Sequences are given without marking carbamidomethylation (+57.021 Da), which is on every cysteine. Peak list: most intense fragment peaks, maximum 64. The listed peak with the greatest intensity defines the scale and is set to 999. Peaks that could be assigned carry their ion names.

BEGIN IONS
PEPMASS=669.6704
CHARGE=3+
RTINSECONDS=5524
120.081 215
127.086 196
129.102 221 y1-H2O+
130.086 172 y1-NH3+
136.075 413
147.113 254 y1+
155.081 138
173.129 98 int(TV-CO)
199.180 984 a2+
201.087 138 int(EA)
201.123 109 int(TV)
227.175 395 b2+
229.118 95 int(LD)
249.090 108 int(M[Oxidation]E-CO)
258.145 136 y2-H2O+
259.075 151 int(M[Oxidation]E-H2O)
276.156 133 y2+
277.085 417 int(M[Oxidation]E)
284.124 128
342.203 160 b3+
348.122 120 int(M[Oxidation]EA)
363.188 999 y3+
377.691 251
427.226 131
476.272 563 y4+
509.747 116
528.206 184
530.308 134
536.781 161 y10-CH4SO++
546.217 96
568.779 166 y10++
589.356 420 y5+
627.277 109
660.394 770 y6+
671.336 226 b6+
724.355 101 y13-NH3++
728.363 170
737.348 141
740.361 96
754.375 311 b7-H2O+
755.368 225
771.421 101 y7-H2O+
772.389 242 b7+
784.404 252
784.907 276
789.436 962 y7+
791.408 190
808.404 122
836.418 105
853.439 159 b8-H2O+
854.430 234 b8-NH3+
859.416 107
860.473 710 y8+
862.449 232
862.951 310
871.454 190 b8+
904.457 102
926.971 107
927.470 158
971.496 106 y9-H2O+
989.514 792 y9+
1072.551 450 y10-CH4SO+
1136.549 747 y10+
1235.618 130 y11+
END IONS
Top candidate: LLDSNQTVM[Oxidation]EAEALISEK (99%)
Modifications: oxidation on M9 | Formula: C84H143N21O33S | Monoisotopic mass: 2005.9878 Da | Error: +0.8 ppm | Share of listed intensity explained: 72% | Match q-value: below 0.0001 | Protein match: Uncharacterized protein (KIW84_064008, A0A9D4WBJ9) | Organism: Pisum sativum | Precursor neutral mass: 2005.989 Da | Residues whose order the peaks leave open: S4-Q6

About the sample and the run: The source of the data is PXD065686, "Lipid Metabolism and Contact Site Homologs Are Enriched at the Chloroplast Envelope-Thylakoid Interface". Sample species: Lathyrus oleraceus. The sample: material: chloroplast membrane fraction; extract: sucrose gradient membrane fraction, in-gel tryptic digest. The digest was prepared with trypsin. Instrument used: Orbitrap Eclipse.